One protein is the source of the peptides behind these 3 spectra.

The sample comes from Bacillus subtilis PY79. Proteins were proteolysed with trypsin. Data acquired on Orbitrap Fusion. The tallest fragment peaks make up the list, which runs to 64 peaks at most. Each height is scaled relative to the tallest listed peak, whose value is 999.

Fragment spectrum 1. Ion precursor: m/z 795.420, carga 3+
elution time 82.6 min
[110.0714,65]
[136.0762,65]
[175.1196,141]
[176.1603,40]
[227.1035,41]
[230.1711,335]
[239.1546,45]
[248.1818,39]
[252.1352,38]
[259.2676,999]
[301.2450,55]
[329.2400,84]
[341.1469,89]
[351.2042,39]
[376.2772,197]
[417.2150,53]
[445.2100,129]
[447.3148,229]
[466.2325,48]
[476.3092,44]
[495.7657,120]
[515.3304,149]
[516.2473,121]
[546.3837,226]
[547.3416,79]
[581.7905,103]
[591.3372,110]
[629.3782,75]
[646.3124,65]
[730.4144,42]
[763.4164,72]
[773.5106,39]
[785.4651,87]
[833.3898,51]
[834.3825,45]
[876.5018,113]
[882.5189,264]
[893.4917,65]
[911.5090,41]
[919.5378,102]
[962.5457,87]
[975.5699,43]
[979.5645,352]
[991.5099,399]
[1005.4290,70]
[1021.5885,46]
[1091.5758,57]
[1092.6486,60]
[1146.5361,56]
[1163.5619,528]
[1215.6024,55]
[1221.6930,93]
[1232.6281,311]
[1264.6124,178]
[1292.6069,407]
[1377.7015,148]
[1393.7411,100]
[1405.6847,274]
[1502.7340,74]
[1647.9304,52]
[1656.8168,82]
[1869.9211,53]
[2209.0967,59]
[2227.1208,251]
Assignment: (tmt)-VFN(deam)REDGDELPPGVNQLVR (secure)
Assigned peaks:
* 1163.5619 = b8
* 1292.6069 = b9
* 991.5099 = b6
* 979.5645 = y9
* 230.1711 = intact tag
* 1405.6847 = b10
* 882.5189 = y8
* 1264.6124 = a9
* 515.3304 = y4
* 175.1196 = y1
* 516.2473 = b7-NH3^2
* 591.3372 = b3
* 1393.7411 = y13
* 1221.6930 = y11
* 785.4651 = y7
* 962.5457 = y9-NH3
* 329.2400 = b1
* 1656.8168 = b13
* 629.3782 = y5
* 1502.7340 = b11
* 1092.6486 = y10
* 1146.5361 = b8-NH3
* 301.2450 = a1
* 1869.9211 = b15
* 476.3092 = b2
* 730.4144 = b4-NH3
* 351.2042 = internal-PPGV
* 252.1352 = internal-PPG

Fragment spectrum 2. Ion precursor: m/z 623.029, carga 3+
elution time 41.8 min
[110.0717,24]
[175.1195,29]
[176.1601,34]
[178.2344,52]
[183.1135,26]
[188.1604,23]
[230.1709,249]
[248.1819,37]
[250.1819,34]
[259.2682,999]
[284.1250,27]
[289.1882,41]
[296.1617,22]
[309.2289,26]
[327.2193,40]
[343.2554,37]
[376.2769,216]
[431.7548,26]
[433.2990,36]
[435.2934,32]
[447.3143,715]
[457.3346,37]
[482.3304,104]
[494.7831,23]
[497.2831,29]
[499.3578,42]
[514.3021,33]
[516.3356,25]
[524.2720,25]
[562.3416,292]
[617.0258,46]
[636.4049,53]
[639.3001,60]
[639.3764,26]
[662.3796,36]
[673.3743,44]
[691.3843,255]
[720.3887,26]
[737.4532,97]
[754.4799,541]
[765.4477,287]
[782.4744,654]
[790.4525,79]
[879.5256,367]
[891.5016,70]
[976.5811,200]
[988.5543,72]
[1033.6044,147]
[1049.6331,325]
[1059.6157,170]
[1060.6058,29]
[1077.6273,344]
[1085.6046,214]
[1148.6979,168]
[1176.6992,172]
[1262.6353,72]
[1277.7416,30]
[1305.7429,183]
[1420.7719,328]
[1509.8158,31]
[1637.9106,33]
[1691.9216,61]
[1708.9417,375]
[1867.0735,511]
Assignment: (tmt)-LRPGEPPTVEN(deam)AK(tmt) (secure)
Assigned peaks:
* 447.3143 = y2
* 782.4744 = b5
* 754.4799 = a5
* 1867.0735 = precursor
* 879.5256 = b6
* 1077.6273 = b8
* 1420.7719 = b11
* 1049.6331 = a8
* 562.3416 = y3
* 765.4477 = b5-NH3
* 691.3843 = y4
* 230.1709 = intact tag
* 376.2769 = y1
* 1085.6046 = y8
* 976.5811 = b7
* 1305.7429 = b10
* 1176.6992 = b9
* 1059.6157 = b8-H2O
* 1148.6979 = a9
* 482.3304 = b2-NH3
* 790.4525 = y5
* 988.5543 = y7
* 891.5016 = y6
* 639.3001 = internal-PPTVEN(deam)
* 636.4049 = b4-NH3
* 617.0258 = precursor-H2O^3
* 673.3743 = y4-H2O
* 499.3578 = b2
* 327.2193 = b4^2
* 343.2554 = b1
* 250.1819 = b2^2
* 1277.7416 = a10
* 1060.6058 = b8-NH3
* 284.1250 = internal-PGE
* 431.7548 = b6-NH3^2
* 524.2720 = internal-PPTVE
* 494.7831 = y7^2
* 296.1617 = internal-PPT

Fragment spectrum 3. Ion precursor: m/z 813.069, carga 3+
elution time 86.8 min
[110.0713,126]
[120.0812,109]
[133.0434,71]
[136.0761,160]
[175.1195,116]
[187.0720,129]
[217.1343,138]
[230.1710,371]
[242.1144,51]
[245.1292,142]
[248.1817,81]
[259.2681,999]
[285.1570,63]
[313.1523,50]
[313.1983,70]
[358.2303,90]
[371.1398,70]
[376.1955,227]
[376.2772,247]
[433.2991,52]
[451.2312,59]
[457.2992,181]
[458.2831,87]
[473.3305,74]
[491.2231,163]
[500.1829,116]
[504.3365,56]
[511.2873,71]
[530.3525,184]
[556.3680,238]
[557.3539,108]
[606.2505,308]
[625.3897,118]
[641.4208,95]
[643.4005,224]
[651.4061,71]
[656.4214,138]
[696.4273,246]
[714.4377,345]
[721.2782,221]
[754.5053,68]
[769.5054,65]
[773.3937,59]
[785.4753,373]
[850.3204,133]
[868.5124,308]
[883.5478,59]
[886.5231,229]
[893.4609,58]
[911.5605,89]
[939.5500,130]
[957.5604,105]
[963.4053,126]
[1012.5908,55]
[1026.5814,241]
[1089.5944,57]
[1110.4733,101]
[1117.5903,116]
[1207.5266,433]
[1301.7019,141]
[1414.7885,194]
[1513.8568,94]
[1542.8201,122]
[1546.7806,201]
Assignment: (tmt)-QVVSAATAC(cam)IPFLEN(deam)DDSNR (secure)
Assigned peaks:
* 1207.5266 = y10
* 785.4753 = b6
* 230.1710 = intact tag
* 714.4377 = b5
* 606.2505 = y5
* 868.5124 = b7-H2O
* 696.4273 = b5-H2O
* 556.3680 = b3
* 886.5231 = b7
* 376.1955 = y3
* 643.4005 = b4
* 721.2782 = y6
* 457.2992 = b2
* 491.2231 = y4
* 245.1292 = internal-PF
* 217.1343 = internal-PF-CO
* 850.3204 = y7
* 939.5500 = b8-H2O
* 963.4053 = y8
* 625.3897 = b4-H2O
* 175.1195 = y1
* 1117.5903 = b9
* 120.0812 = F immonium
* 957.5604 = b8
* 1110.4733 = y9
* 358.2303 = b1
* 133.0434 = C(cam) immonium
* 1089.5944 = a9

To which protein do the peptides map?
DNA-directed RNA polymerase subunit beta (rpoB, P37870).

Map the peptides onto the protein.
LRPGEPPTVENAK (240-252), QVVSAATACIPFLENDDSNR (617-636), VFNREDGDELPPGVNQLVR (892-910).

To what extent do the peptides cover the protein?
52 of 1193 residues, which is 4%.